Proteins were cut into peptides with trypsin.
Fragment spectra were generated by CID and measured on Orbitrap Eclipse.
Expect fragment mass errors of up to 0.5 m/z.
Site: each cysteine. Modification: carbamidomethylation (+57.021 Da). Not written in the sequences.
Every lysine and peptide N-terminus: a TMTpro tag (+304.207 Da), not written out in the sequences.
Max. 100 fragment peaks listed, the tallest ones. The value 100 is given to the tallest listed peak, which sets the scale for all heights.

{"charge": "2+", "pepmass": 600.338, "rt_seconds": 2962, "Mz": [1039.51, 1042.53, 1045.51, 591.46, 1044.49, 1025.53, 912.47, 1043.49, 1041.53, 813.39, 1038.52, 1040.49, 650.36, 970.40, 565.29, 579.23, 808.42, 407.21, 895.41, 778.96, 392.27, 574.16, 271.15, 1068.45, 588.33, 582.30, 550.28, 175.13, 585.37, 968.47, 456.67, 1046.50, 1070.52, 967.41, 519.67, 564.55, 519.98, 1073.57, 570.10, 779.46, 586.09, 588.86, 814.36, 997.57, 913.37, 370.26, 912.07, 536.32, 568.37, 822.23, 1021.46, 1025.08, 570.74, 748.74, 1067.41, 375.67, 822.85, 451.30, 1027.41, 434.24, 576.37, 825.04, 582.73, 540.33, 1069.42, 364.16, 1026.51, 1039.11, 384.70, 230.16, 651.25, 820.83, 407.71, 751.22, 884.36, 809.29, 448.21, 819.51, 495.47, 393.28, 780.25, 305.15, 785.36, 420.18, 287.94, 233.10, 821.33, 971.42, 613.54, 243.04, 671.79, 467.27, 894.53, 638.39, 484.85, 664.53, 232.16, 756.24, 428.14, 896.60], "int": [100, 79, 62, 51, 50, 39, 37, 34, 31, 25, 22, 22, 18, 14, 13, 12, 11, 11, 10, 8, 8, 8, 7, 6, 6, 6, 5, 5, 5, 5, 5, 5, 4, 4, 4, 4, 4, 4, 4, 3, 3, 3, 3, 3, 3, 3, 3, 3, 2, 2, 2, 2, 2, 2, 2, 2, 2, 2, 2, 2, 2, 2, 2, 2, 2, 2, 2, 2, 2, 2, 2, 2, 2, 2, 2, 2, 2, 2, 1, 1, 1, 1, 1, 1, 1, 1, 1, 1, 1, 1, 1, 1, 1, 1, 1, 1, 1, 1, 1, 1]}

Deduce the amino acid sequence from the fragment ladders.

Given a precursor m/z of 600.338 and a charge of 2+, the neutral mass equals 1198.661 Da.

We read the y series from the C-terminus, starting from water plus a proton (19.018):
y1 175.13: +156.11 = R
y 550.28: +375.15 = unidentified residues
y 808.42: +258.14 = possibly E + E
From the last y ion to the intact peptide (MH+): 391.25 = S with the terminal +304.21

b ions read from the N-terminal end; the starting point is a proton (1.007):
b1 392.27: +391.26 = S with the terminal +304.21
b3 536.32: +144.05 = possibly G + S (order not shown)
b4 650.36: +114.04 = N
b5 813.39: +163.03 = Y
b6 912.47: +99.08 = V
b7 1025.53: +113.06 = L/I
Going from the last b ion to the whole peptide (MH+ minus water): 156.13 = R

Combined: S(144.05 Da)NYVLR. These steps give only the mass of each gap. I and L are not distinguished.

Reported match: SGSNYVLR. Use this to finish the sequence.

GS weighs 144.053, for the gap of 144.05.
Peptide mass: 1198.663 Da (calculated).

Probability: 0.99
Identified fragments: {"591.46": "precursor-H2O++", "1025.53": "b7", "912.47": "b6", "813.39": "b5", "650.36": "b4", "808.42": "y7", "895.41": "b6-NH3", "392.27": "b1", "271.15": "y2-NH3", "550.28": "y4", "175.13": "y1", "814.36": "b5 M+1", "997.57": "a7", "913.37": "b6 M+1", "370.26": "y3-NH3", "536.32": "b3", "1026.51": "b7 M+1", "651.25": "b4 M+1", "809.29": "y7 M+1", "393.28": "b1 M+1", "896.60": "b6-NH3 M+1"}